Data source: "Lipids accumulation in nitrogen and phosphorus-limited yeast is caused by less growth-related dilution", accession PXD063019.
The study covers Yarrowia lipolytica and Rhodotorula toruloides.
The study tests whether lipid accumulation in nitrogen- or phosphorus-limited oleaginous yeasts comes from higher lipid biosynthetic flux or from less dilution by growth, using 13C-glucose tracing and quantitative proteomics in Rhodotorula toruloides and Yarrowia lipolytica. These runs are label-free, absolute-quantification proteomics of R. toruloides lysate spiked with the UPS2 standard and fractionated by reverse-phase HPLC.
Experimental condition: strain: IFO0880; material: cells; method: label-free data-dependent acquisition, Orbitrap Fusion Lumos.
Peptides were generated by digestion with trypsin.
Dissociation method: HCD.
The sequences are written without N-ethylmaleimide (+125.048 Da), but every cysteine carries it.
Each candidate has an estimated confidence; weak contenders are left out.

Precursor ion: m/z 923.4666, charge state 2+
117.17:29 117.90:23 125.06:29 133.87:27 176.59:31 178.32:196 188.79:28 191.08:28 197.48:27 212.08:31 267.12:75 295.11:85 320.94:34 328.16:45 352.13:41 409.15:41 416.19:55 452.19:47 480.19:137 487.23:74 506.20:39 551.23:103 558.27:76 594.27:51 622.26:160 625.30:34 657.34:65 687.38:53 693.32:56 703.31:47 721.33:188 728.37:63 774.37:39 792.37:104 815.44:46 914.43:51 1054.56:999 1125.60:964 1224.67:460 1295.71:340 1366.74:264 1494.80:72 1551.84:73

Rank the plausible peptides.
M[+15.9949]FGGAAAVAPAAQAGAELRA (confidence 0.99)

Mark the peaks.
1054.56 y(11), 1125.60 y(12), 1224.67 y(13), 1295.71 y(14), 1366.74 y(15), 721.33 b(8), 622.26 b(7), 480.19 b(5), 792.37 b(9), 551.23 b(6), 295.11 b(2), 558.27 b(7)-CH4SO, 267.12 a(2), 487.23 b(6)-CH4SO, 1494.80 y(17), 657.34 b(8)-CH4SO, 728.37 b(9)-CH4SO, 416.19 b(5)-CH4SO, 687.38 y(7), 594.27 a(7), 452.19 a(5), 815.44 y(8), 328.16 int(AQAG), 352.13 b(3), 409.15 b(4), 774.37 b(9)-H2O

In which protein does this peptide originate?
Large ribosomal subunit protein bL27m (FGENESH: predicted gene_1.686, A0A0K3C8M2, Rhodotorula toruloides), residues 178 to 197.

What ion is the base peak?
It is y(11) at m/z 1054.56: the last 11 residues (PAAQAGAELRA), charge 1+.